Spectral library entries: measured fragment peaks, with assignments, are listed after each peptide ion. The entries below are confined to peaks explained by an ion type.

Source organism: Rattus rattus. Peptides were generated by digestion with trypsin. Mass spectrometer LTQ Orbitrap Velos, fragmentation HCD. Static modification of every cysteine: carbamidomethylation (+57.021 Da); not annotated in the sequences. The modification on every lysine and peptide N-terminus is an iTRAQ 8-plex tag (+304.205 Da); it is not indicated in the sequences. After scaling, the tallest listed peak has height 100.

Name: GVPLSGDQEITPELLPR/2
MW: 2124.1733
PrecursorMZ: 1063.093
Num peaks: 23
158.092 2 y(1)-NH3
175.119 6 y(1)
183.149 6 internal PL-CO
199.108 3 internal TP
211.144 3 internal PL
227.103 9 internal PE
255.145 9 y(2)-NH3
272.172 9 y(2)
298.177 2 internal PLS
305.209 3 whole tag
328.150 2 internal TPE
340.187 9 internal PEL
362.230 100 b(1)
385.256 2 y(3)
433.303 32 a(2)
441.234 2 internal EITP
461.299 19 b(2)
470.224 5 internal PLSGD
498.340 8 y(4)
724.436 6 y(6)
825.482 2 y(7)
938.565 2 y(8)
1195.665 2 y(10)
Match probability: 99%

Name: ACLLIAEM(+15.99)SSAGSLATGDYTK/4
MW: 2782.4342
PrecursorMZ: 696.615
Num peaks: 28
136.076 44 immonium Y
159.077 6 internal SA
173.093 6 internal AT
201.087 8 internal AE
235.075 6 internal M(+15.99)S
259.075 7 internal EM(+15.99)-H2O
274.104 14 internal TGD
277.086 8 internal EM(+15.99)
305.209 6 whole tag
330.111 5 internal AEM(+15.99)-H2O
348.123 10 internal AEM(+15.99)
376.247 20 b(1)
451.315 44 y(1)
536.278 36 b(2)
552.363 49 y(2)
621.367 12 a(3)
649.361 76 b(3)
715.427 20 y(3)
734.453 9 a(4)
762.446 100 b(4)
830.460 8 y(4)
875.530 53 b(5)
887.476 15 y(5)
946.568 20 b(6)
988.521 11 y(6)
1041.552 5 y(7)-H2O
1059.563 7 y(7)
1075.608 14 b(7)
Match probability: 99%

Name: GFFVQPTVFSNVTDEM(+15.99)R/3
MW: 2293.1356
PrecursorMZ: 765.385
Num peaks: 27
101.071 15 immonium Q
158.093 5 y(1)-NH3
171.113 9 internal PT-CO
175.119 17 y(1)
181.097 35 internal PT-H2O
199.108 13 internal PT
202.082 7 internal SN
228.134 5 internal VQ
258.156 21 y(2)-CH4SO
305.211 4 whole tag
362.231 33 b(1)
387.199 26 y(3)-CH4SO
451.197 4 y(3)
481.305 31 a(2)
502.226 7 y(4)-CH4SO
509.299 77 b(2)
603.274 21 y(5)-CH4SO
628.373 41 a(3)
656.368 100 b(3)
667.271 6 y(5)
702.343 10 y(6)-CH4SO
727.442 10 a(4)
755.435 36 b(4)
816.385 10 y(7)-CH4SO
883.495 35 b(5)
903.416 19 y(8)-CH4SO
1050.485 17 y(9)-CH4SO
Match probability: 99%

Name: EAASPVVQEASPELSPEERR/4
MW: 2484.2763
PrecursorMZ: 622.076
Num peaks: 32
169.133 40 internal PV-CO
175.119 45 y(1)
197.128 28 internal PV
227.102 27 internal PE
228.134 18 internal VQ
258.109 13 internal QE
331.220 22 y(2)
434.252 81 b(1)
443.741 21 y(7)++
505.289 70 b(2)
548.279 13 y(9)-NH3++
556.788 42 y(9)++
576.327 61 b(3)
600.303 27 y(10)++
635.823 56 y(11)++
645.348 100 b(4)-H2O
663.358 89 b(4)
669.334 18 y(5)-NH3
686.360 13 y(5)
691.339 13 y(12)-H2O++
700.344 36 y(12)++
700.845 41 y(12)++ 13C
755.863 57 y(13)-NH3++
756.363 71 y(6)-NH3
764.374 32 y(13)++
764.875 35 y(13)++ 13C
813.907 35 y(14)++
814.407 51 y(14)++ 13C
841.469 12 b(6)-H2O
859.479 54 b(6)
869.447 14 y(7)-NH3
1095.541 15 y(9)-NH3
Match probability: 99%